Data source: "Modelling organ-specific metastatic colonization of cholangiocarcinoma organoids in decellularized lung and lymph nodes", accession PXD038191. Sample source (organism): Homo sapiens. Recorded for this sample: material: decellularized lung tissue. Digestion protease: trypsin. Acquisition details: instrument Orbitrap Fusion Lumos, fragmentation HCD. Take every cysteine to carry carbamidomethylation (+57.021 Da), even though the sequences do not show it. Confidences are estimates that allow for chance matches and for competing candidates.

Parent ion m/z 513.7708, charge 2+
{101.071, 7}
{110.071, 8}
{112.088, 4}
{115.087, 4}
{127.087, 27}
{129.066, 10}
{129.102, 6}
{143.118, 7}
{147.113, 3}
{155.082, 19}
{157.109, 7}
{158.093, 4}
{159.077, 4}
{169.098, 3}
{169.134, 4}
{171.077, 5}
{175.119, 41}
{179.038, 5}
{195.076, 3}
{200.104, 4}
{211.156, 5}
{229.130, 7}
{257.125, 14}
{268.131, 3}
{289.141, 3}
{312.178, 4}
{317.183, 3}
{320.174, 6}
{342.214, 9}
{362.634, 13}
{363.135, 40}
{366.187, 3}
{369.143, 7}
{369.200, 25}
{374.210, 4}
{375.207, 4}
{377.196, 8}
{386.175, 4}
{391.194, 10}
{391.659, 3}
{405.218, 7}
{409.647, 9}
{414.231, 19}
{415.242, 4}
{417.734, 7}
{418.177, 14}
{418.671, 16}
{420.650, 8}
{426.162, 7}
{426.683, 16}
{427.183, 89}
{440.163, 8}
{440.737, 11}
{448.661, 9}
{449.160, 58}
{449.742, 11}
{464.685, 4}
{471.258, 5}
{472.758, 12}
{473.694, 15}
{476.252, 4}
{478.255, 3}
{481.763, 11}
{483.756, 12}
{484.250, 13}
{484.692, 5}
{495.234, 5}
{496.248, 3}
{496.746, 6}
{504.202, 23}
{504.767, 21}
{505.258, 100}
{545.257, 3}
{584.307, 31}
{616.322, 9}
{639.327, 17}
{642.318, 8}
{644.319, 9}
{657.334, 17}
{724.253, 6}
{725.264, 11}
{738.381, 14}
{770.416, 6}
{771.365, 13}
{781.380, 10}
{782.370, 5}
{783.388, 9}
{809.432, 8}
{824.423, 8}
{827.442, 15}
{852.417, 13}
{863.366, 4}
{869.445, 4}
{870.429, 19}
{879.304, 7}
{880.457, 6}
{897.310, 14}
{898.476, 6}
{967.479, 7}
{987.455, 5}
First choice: RVECVHAR (confident, 99%)
Modified residues: only the fixed ones
Chemical formula: C41H71N17O12S
Calculated mass: 1025.5189 Da
Error: +7.9 ppm
Share of listed intensity explained: 25%
Cleavages seen: 7 of 7
From protein: ADAMTS-like protein 1 (ADAMTSL1, Q8N6G6)
Position in protein: 1691-1698
Precursor neutral mass: 1025.527 Da
Order not shown by the fragments: none
Annotation:
| m/z | ion |
|---|---|
| 505.258 | parent-NH3²⁺ |
| 175.119 | y1 |
| 504.767 | parent-H2O²⁺ |
| 870.429 | y7 |
| 771.365 | y6 |
| 852.417 | b7 |
| 391.194 | b6²⁺ |
| 781.380 | b6 |
| 616.322 | a5 |
| 644.319 | b5 |
| 110.071 | immonium H |
| 824.423 | a7 |
| 642.318 | y5 |
| 229.130 | y2-NH3 |
| 157.109 | y1-H2O |
| 158.093 | y1-NH3 |
| 112.088 | immonium R-NH3 |
| 366.187 | y3-NH3 |
| 545.257 | b4 |